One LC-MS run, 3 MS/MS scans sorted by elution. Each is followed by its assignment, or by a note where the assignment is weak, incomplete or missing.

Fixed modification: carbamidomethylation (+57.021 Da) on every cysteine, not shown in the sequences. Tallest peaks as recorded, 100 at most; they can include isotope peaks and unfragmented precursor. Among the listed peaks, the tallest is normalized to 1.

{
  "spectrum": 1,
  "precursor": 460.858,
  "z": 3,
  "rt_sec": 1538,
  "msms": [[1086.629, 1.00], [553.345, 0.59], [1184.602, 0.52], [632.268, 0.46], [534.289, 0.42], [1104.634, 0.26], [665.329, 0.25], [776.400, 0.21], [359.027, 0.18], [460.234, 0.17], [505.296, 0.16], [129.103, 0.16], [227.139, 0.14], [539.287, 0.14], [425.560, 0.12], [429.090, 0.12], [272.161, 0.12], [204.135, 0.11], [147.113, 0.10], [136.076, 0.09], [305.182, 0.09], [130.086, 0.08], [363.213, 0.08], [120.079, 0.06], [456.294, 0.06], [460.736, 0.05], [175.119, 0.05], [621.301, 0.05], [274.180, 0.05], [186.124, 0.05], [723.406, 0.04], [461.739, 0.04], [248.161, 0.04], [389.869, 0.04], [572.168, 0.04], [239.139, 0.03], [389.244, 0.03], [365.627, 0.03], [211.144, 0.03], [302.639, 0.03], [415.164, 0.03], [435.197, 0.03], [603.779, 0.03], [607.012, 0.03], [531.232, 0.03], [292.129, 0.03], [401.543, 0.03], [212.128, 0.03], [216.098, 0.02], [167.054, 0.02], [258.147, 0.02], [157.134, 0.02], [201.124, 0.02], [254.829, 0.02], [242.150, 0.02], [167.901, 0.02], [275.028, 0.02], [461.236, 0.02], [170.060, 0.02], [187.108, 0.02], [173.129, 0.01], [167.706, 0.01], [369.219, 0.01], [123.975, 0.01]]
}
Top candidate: none found
Observed mass: 1379.552 Da

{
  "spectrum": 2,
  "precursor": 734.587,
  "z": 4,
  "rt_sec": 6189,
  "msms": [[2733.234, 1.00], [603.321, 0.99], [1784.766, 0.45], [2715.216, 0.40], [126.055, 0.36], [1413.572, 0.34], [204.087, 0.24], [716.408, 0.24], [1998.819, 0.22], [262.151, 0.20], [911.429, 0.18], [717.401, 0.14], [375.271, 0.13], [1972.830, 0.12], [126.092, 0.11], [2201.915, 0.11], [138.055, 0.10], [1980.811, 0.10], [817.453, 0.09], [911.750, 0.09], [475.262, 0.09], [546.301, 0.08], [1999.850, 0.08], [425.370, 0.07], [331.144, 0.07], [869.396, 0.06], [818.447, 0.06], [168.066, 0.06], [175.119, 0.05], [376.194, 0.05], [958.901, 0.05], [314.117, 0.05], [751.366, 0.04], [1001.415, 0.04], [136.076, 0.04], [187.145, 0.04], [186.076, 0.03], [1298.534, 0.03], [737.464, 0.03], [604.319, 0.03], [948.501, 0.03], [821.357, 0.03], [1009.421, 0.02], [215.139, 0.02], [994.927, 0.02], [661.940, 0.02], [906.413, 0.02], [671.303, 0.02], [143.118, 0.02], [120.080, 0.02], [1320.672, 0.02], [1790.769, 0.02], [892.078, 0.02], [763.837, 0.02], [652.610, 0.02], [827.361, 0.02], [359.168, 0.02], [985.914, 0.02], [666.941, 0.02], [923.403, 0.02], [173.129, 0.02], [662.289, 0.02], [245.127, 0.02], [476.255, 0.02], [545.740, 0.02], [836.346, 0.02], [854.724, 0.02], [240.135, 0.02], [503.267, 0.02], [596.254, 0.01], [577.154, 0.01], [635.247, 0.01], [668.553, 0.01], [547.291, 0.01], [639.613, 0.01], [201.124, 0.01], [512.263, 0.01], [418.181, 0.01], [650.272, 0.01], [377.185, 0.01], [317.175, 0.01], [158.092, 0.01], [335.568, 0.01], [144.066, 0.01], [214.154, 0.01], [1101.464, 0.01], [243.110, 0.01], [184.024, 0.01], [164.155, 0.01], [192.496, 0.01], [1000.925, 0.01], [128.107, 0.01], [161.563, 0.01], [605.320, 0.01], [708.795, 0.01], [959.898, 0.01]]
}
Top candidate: no peptide assigned
Observed mass: 2934.319 Da

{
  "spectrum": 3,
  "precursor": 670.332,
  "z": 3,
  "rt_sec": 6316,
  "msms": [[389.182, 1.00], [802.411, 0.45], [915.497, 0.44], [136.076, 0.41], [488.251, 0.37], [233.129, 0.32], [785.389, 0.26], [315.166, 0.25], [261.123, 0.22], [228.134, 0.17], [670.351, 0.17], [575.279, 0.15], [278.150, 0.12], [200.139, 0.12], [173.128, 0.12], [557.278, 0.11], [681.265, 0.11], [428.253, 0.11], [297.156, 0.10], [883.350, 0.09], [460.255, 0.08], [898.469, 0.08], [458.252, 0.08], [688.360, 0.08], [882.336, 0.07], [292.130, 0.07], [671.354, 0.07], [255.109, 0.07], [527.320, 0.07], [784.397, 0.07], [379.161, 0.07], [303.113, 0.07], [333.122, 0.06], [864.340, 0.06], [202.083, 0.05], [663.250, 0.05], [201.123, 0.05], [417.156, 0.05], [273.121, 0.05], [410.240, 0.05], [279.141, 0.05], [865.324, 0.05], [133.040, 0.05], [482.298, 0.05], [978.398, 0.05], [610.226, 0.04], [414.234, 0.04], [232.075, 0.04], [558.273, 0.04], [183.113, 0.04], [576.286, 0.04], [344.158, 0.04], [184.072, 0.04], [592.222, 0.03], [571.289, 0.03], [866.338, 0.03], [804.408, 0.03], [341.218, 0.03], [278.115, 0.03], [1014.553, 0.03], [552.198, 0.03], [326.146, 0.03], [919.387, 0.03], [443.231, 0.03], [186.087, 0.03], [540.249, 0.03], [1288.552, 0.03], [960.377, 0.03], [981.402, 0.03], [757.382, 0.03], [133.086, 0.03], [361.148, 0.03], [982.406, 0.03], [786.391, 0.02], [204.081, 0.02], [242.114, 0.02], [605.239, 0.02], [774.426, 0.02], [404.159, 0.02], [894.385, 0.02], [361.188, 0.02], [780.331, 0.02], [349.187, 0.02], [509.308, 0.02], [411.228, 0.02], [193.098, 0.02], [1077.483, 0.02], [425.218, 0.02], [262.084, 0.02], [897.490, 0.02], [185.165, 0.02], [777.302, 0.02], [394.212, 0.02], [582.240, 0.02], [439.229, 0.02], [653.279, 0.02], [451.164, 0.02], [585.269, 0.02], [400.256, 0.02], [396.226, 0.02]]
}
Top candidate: unidentified
Observed mass: 2007.974 Da

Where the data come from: The study's record names Homo sapiens and Mus musculus. The digesting enzyme was trypsin. Analysis was carried out on Q Exactive.